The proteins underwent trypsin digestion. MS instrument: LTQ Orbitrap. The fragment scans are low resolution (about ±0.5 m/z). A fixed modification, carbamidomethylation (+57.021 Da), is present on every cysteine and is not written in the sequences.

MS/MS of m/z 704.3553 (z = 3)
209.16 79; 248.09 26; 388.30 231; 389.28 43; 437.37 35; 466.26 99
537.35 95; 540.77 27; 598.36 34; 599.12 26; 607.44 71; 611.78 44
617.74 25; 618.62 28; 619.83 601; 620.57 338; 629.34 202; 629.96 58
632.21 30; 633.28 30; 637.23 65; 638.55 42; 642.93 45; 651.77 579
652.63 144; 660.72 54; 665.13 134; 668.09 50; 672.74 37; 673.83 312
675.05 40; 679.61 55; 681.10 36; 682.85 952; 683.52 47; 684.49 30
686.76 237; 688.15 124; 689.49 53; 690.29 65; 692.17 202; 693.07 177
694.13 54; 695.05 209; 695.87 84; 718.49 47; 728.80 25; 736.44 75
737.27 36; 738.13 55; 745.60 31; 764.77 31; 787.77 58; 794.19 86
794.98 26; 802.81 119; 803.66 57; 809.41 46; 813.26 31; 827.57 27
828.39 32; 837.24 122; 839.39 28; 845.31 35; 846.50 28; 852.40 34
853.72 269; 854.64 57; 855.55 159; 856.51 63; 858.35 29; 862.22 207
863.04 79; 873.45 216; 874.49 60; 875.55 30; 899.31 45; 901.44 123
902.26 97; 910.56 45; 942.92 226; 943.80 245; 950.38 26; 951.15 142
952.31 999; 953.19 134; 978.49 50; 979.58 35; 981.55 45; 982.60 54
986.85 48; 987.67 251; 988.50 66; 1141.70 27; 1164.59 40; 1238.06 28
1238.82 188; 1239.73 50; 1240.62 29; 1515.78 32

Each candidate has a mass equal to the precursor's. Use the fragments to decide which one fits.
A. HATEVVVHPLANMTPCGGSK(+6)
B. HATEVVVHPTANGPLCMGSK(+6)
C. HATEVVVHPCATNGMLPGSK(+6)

Candidate C: HATEVVVHPCATNGMLPGSK(+6).

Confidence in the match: near certain
Marked peaks: 209.16: b2 | 619.83: y12++ | 637.23: b6 | 638.55: y6 | 651.77: b12++ | 688.15: y13++ | 736.44: b7 | 802.81: b15++ | 809.41: y8 | 837.24: y16++ | 855.55: b8-H2O | 856.51: b8-H2O M+1 | 873.45: b8 | 874.49: b8 M+1 | 901.44: y17++ | 910.56: y9 | 942.92: y18-H2O++ | 952.31: y18++ | 981.55: y10 | 987.67: y19++ | 1141.70: y11 | 1238.82: y12 | 1239.73: y12 M+1